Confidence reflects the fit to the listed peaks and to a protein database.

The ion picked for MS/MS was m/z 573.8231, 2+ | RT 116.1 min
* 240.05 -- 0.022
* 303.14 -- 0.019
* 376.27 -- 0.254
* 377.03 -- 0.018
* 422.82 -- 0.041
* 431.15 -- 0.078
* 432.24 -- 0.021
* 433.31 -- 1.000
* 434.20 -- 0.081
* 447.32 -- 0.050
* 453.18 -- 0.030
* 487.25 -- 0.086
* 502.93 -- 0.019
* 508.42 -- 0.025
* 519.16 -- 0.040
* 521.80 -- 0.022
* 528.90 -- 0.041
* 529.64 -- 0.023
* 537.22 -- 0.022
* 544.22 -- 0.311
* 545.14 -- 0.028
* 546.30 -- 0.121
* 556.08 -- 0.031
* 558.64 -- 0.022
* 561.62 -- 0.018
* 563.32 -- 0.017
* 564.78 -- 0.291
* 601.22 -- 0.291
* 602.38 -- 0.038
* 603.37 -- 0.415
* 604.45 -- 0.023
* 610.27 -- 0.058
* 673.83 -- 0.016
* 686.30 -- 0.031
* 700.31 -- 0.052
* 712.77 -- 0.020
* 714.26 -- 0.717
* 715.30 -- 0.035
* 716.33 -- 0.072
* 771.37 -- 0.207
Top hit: [Acetyl]-MEQLGLGK[TMT6plex]
Estimated confidence: secure
Theoretical neutral mass: 1145.6317 Da | Precursor mass error: -0.1 ppm | From protein: RNA helicase (PAPYR_702, A0ABQ8UW72) | Residues: 1-8 | Species: Paratrimastix pyriformis | Precursor neutral mass: 1145.632 Da | Residues the ladder does not order: none
Assignments:
376.27,y1+
433.31,y2+
546.30,y3+
603.37,y4+
422.82,y6++
487.25,y7++
303.14,b2+
431.15,b3+
544.22,b4+
601.22,b5+
714.26,b6+
771.37,b7+
686.30,a6+
564.78,precursor-H2O++
432.24,b3+ isotope
434.20,y2+ isotope
545.14,b4+ isotope
602.38,b5+ isotope
604.45,y4+ isotope
715.30,b6+ isotope

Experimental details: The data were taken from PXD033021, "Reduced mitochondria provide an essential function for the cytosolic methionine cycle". The sample analysed here came from Paratrimastix pyriformis. Recorded for this sample: material: cells; tmt channels: differential centrifugation subcellular fractions (LOPIT). The enzyme used for digestion was trypsin. Instrument: Orbitrap Fusion; fragmentation: CID. Low-resolution MS/MS; allow 0.5 m/z on fragment masses.